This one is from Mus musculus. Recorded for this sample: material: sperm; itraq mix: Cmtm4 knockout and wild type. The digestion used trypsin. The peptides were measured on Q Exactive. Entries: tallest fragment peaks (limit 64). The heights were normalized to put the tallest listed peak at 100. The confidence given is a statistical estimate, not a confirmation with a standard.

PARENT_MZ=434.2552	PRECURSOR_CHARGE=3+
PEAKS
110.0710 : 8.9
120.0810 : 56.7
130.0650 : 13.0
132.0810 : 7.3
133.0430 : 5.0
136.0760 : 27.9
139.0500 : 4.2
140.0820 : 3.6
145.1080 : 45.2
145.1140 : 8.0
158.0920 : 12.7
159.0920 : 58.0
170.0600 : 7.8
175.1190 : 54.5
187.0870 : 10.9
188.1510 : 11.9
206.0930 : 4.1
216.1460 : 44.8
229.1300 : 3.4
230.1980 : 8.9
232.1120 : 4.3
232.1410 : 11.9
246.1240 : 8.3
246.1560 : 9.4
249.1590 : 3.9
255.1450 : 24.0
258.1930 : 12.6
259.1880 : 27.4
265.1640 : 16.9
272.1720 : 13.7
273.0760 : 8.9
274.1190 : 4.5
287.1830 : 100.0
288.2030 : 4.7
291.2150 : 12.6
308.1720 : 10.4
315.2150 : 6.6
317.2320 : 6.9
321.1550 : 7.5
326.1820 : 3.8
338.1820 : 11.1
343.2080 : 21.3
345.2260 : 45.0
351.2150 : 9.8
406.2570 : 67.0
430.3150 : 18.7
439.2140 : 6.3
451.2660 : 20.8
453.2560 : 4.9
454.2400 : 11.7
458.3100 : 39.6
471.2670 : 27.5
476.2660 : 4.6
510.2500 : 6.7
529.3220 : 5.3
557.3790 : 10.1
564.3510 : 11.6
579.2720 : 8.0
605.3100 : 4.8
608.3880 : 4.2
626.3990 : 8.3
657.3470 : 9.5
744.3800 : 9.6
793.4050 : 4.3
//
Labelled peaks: y1 +R = 175.1190, y2 +P = 272.1720, y3 +A = 343.2080, y4 +Q = 471.2670, y5 +W = 657.3470, y6 +S = 744.3800, b1 +[iTRAQ4plex]-S = 232.1410, b2 +L = 345.2260, b3 +L = 458.3100, b4 +V = 557.3790, y1-NH3 = 158.0920, y2-NH3 = 255.1450, y3-NH3 = 326.1820, y4-H2O = 453.2560, y4-NH3 = 454.2400, b5-H2O = 626.3990, a2 = 317.2320, a3 = 430.3150, Imm-W = 159.0920, whole tag = 145.1080
Possible identities:
- [iTRAQ4plex]-SLLVSWQAPR, probability 99%
PTMs: an iTRAQ 4-plex tag on the N-terminus | Chemical formula: C57[13C]3H97N16[15N]O15 | Calculated monoisotopic mass: 1299.7421 Da | Mass error: +1.3 ppm | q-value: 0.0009 | Protein match: Fibronectin (Fn1, P11276) | Location: 2008-2017 | Taxon: Mus musculus | Residues the ladder does not order: none